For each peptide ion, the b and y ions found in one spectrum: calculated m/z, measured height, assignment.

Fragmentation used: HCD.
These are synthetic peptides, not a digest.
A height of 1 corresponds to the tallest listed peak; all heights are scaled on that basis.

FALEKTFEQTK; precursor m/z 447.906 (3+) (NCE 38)
- (147.11,0.61) "y1"
- (219.11,0.42) "b2"
- (248.16,0.50) "y2"
- (376.22,0.26) "y3"
- (441.24,0.19) "y7^2"
- (505.26,0.41) "y4"
- (505.76,0.04) "y8^2"
- (562.30,0.04) "y9^2"
- (597.82,0.07) "y10^2"
- (652.33,0.50) "y5"
- (753.38,1.00) "y6"
- (881.47,0.37) "y7"
- (1010.52,0.22) "y8"

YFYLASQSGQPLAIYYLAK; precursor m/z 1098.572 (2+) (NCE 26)
- (218.15,0.11) "y2"
- (311.14,0.55) "b2"
- (331.23,0.12) "y3"
- (474.20,0.68) "b3"
- (494.30,0.24) "y4"
- (587.29,0.11) "b4"
- (657.36,0.48) "y5"
- (658.32,0.12) "b5"
- (770.44,0.25) "y6"
- (841.48,0.25) "y7"
- (873.41,0.09) "b7"
- (943.51,0.07) "y17^2"
- (1051.62,1.00) "y9"
- (1145.53,0.21) "b10"
- (1179.68,0.08) "y10"
- (1236.70,0.46) "y11"
- (1323.73,0.56) "y12"
- (1451.79,0.24) "y13"
- (1538.82,0.61) "y14"
- (1609.86,0.49) "y15"
- (1722.94,0.08) "y16"

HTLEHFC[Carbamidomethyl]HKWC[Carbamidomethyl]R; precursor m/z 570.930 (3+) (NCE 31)
- (175.12,0.13) "y1"
- (239.11,0.36) "b2"
- (309.65,0.14) "b5^2"
- (325.17,0.03) "y4^2"
- (335.15,0.09) "y2"
- (352.20,0.02) "b3"
- (383.19,0.06) "b6^2"
- (393.70,0.18) "y5^2"
- (473.71,0.12) "y6^2"
- (481.24,0.13) "b4"
- (521.23,0.46) "y3"
- (531.73,0.03) "b8^2"
- (547.24,0.28) "y7^2"
- (595.78,0.11) "b9^2"
- (615.77,0.43) "y8^2"
- (618.30,0.15) "b5"
- (649.32,0.39) "y4"
- (680.30,0.23) "y9^2"
- (688.82,0.02) "b10^2"
- (736.84,0.66) "y10^2"
- (765.37,0.08) "b6"
- (768.83,0.04) "b11^2"
- (786.38,0.32) "y5"
- (787.36,1.00) "y11^2"
- (925.40,0.05) "b7"
- (946.41,0.23) "y6"
- (1093.48,0.15) "y7"
- (1230.54,0.02) "y8"

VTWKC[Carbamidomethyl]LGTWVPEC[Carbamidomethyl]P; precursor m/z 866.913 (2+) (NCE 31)
- (116.07,0.06) "y1"
- (201.12,0.01) "b2"
- (276.10,0.63) "y2"
- (405.14,0.06) "y3"
- (502.20,1.00) "y4"
- (601.27,0.08) "y5"
- (675.33,0.03) "b5"
- (788.41,0.03) "b6"
- (845.43,0.18) "b7"
- (946.48,0.06) "b8"
- (1132.56,0.07) "b9"
- (1231.63,0.22) "b10"

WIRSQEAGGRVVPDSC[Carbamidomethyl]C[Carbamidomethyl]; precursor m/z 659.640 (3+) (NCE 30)
- (179.05,0.81) "y1"
- (339.08,0.25) "y2"
- (426.11,0.04) "y3"
- (456.27,0.02) "b3"
- (571.30,0.09) "b10^2"
- (620.83,0.14) "b11^2"
- (638.19,0.34) "y5"
- (670.37,1.00) "b12^2"
- (671.36,0.23) "b5"
- (776.40,0.74) "b14^2"
- (800.40,0.04) "b6"
- (819.92,0.49) "b15^2"
- (899.94,0.56) "b16^2"

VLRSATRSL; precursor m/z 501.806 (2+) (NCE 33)
- (132.10,0.18) "y1"
- (213.16,0.29) "b2"
- (219.13,0.33) "y2"
- (369.26,0.29) "b3"
- (375.24,0.07) "y3"
- (392.74,0.75) "b7^2"
- (395.73,0.20) "y7^2"
- (436.26,0.32) "b8^2"
- (452.27,0.12) "y8^2"
- (456.29,0.05) "b4"
- (476.28,0.12) "y4"
- (527.33,0.13) "b5"
- (547.32,0.18) "y5"
- (628.38,0.19) "b6"
- (634.35,1.00) "y6"

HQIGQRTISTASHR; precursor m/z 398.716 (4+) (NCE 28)
- (156.59,0.05) "y2^2"
- (175.12,0.14) "y1"
- (200.11,0.15) "y3^2"
- (235.63,0.06) "y4^2"
- (266.12,0.09) "b2"
- (312.18,0.08) "y2"
- (312.18,0.08) "b8^3"
- (360.70,0.06) "b6^2"
- (398.55,0.07) "b11^3"
- (399.21,1.00) "y3"
- (411.22,0.20) "b7^2"
- (436.23,0.32) "b4"
- (467.76,0.10) "b8^2"
- (470.25,0.42) "y4"
- (511.28,0.25) "b9^2"
- (561.80,0.31) "b10^2"
- (607.32,0.07) "y11^2"

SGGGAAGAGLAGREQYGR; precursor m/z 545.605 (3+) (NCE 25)
- (145.06,0.14) "b2"
- (175.12,0.01) "y1"
- (202.08,0.06) "b3"
- (259.10,0.07) "b4"
- (330.14,0.16) "b5"
- (401.18,0.08) "b6"
- (404.71,0.01) "y6^2"
- (433.22,0.03) "y7^2"
- (468.74,0.04) "y8^2"
- (523.26,0.01) "y4"
- (525.28,0.03) "y9^2"
- (529.24,0.02) "b8"
- (553.79,0.23) "y10^2"
- (589.31,0.13) "y11^2"
- (617.82,1.00) "y12^2"
- (652.30,0.01) "y5"
- (653.34,0.99) "y13^2"
- (688.86,0.23) "y14^2"
- (717.37,0.22) "y15^2"
- (745.88,0.36) "y16^2"
- (774.39,0.10) "y17^2"

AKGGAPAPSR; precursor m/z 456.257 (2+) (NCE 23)
- (175.12,0.02) "y1"
- (200.14,0.38) "b2"
- (257.16,0.02) "b3"
- (314.18,0.05) "b4"
- (359.20,0.03) "y3"
- (385.22,0.25) "b5"
- (420.74,0.19) "y9^2"
- (527.29,0.60) "y5"
- (598.33,0.04) "y6"
- (655.35,0.07) "y7"
- (712.37,1.00) "y8"

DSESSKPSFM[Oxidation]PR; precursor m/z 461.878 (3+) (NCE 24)
- (136.59,0.01) "y2^2"
- (175.12,0.01) "y1"
- (203.07,0.26) "b2"
- (210.11,0.01) "y3^2"
- (272.17,0.08) "y2"
- (283.64,0.02) "y4^2"
- (332.11,0.03) "b3"
- (375.68,0.13) "y6^2"
- (419.14,0.02) "b4"
- (419.21,0.06) "y3"
- (439.73,0.12) "y7^2"
- (483.25,0.13) "y8^2"
- (526.76,1.00) "y9^2"
- (566.28,0.04) "y4"
- (591.28,0.77) "y10^2"
- (634.80,0.07) "y11^2"
- (653.31,0.05) "y5"
- (750.36,0.59) "y6"
- (878.46,0.01) "y7"
- (965.49,0.01) "y8"

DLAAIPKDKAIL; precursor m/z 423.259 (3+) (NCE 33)
- (132.10,0.67) "y1"
- (229.12,0.37) "b2"
- (245.19,0.17) "y2"
- (300.16,0.08) "b3"
- (371.19,0.01) "b4"
- (392.75,1.00) "y7^2"
- (444.32,0.05) "y4"
- (449.29,0.09) "y8^2"
- (484.81,0.04) "y9^2"
- (520.33,0.24) "y10^2"
- (559.34,0.13) "y5"
- (687.44,0.10) "y6"
- (784.49,0.65) "y7"
- (897.58,0.03) "y8"

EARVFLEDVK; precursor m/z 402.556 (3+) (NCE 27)
- (147.11,0.44) "y1"
- (179.10,0.01) "b3^2"
- (181.11,0.01) "y3^2"
- (201.09,0.01) "b2"
- (228.63,0.01) "b4^2"
- (245.63,0.01) "y4^2"
- (246.18,1.00) "y2"
- (302.17,0.07) "b5^2"
- (302.17,0.07) "y5^2"
- (357.19,0.07) "b3"
- (358.71,0.01) "b6^2"
- (361.21,0.28) "y3"
- (375.71,0.01) "y6^2"
- (423.23,0.01) "b7^2"
- (456.26,0.08) "b4"
- (490.25,0.88) "y4"
- (503.29,0.03) "y8^2"
- (538.81,0.07) "y9^2"
- (603.32,0.77) "b5"
- (603.33,0.77) "y5"
- (716.41,0.05) "b6"
- (750.40,0.05) "y6"
- (845.45,0.01) "b7"
- (849.47,0.01) "y7"
- (960.48,0.01) "b8"